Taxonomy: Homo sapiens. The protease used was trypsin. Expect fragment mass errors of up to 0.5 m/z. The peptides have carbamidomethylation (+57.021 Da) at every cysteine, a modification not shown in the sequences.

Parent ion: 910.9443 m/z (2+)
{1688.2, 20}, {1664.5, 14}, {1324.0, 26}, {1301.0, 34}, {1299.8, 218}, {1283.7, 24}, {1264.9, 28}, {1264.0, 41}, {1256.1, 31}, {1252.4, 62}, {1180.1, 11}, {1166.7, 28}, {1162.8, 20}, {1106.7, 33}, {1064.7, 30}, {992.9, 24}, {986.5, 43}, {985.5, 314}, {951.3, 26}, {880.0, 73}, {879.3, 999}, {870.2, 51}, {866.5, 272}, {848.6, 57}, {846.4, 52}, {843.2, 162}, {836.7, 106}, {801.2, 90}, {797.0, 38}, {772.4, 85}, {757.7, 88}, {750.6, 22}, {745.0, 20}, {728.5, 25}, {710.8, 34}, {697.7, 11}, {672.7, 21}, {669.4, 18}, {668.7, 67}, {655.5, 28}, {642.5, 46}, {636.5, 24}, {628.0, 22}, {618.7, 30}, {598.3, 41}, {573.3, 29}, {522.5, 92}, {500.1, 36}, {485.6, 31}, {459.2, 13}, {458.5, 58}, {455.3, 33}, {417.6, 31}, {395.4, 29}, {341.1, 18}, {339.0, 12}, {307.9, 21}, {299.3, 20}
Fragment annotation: [(522.5, "y4"), (836.7, "y7 +KAD"), (1064.7, "y9 +LD"), (668.7, "y11^2 +RD"), (642.5, "b6"), (757.7, "b7 +D"), (985.5, "b9 +LD"), (1299.8, "b12 +KAD"), (1162.8, "y10-NH3"), (866.5, "y15-H2O^2"), (1166.7, "b11-H2O"), (458.5, "a5"), (986.5, "b9 13C")]
Peptide call: AGEVERDLDKADSM(ox)IR (0.90)
Formula: C73H125N23O29S | Calculated mass: 1819.8734 Da | Cleavages seen: 5 of 15 | Neutral mass: 1819.874 Da | Order taken from the database: A1-E5, L8-D9, K10-D12, S13-R16